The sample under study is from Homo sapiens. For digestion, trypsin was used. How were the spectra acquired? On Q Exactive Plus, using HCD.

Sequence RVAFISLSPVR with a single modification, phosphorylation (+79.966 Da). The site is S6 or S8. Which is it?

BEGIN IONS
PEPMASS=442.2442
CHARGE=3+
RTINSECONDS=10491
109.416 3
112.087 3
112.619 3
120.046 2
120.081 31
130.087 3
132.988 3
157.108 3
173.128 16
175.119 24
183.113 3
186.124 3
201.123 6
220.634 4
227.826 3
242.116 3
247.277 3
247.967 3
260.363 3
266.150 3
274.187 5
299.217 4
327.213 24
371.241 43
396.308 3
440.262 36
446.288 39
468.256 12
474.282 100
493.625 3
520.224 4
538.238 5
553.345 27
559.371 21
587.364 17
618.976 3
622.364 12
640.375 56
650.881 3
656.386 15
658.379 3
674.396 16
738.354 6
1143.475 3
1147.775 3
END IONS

S8 carries the modification: RVAFISLS(ph)PVR. S8 fits y4 at 538.238 and b6 at 674.396; the alternative, S6, fails to.

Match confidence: 99%
Labelled peaks: y1 (175.119); y2 (274.187); y3 (371.241); y3^2+ (186.124); y4 (538.238); y6 (738.354); b3 (327.213); b4 (474.282); b5 (587.364); b6 (674.396); y1-18 (157.108); y4-98 (440.262); y4-18 (520.224); y4-98^2+ (220.634); y5-98 (553.345); y6-98 (640.375); b2-17^2+ (120.081); b6-18 (656.386); a3 (299.217); a4 (446.288); a5 (559.371); internal IS-28 (173.128); internal IS-18 (183.113); internal IS (201.123); Imm-R-17 (112.087)